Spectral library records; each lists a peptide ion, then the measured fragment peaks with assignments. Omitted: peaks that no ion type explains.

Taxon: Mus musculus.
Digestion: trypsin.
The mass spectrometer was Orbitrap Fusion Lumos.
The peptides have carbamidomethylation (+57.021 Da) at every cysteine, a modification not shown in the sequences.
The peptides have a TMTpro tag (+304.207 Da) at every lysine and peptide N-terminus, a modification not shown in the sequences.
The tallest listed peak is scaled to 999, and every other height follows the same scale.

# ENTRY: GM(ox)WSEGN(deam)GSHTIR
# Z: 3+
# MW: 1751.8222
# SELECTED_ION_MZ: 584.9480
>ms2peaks
110.0709 329 "H immonium"
159.0912 681 "W immonium"
175.1185 377 "y1"
288.2027 70 "y2"
305.2140 495 "whole tag"
362.2363 684 "b1"
389.2497 187 "y3"
445.2724 328 "b2-CH4SO"
509.2705 959 "b2"
526.3087 182 "y4"
631.3519 206 "b3-CH4SO"
667.3543 264 "a3"
670.3622 999 "y6"
695.3480 73 "b3"
785.3886 142 "y7"
842.4105 742 "y8"
971.4518 107 "y9"
1058.4844 191 "y10"
Reliability: high